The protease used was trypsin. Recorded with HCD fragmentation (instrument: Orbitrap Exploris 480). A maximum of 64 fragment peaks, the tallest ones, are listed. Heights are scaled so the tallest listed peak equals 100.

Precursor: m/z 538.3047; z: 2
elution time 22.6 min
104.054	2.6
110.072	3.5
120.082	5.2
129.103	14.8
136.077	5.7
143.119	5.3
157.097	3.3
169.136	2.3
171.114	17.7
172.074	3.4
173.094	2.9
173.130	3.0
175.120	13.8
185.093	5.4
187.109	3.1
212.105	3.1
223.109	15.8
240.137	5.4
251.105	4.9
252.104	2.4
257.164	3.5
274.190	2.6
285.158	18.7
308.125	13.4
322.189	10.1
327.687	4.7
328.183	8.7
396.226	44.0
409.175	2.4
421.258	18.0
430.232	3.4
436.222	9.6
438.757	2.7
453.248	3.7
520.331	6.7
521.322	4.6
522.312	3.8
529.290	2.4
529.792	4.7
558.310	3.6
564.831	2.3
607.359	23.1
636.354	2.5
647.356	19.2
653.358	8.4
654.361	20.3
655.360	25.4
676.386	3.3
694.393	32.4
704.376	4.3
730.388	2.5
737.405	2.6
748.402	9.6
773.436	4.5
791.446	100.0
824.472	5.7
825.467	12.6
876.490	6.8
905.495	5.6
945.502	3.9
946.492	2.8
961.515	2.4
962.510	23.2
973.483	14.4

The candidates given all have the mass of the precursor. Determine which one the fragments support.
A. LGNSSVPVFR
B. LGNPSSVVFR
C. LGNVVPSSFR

The answer is B, LGNPSSVVFR. How many b and y ions does each candidate match? 10 for A, 13 for B and 9 for C.

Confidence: 0.99
Assigned peaks: 120.082 -> Imm-F, 143.119 -> a2, 157.097 -> internal-PS-CO, 171.114 -> b2, 172.074 -> internal-GN, 175.120 -> y1, 185.093 -> internal-PS, 187.109 -> internal-SV, 212.105 -> internal-NP, 257.164 -> a3, 285.158 -> b3, 322.189 -> y2, 396.226 -> y7^2, 421.258 -> y3, 453.248 -> y8^2, 520.331 -> y4, 529.792 -> prec-NH3^2, 607.359 -> y5, 676.386 -> y6-H2O, 694.393 -> y6, 773.436 -> y7-H2O, 791.446 -> y7, 905.495 -> y8, 962.510 -> y9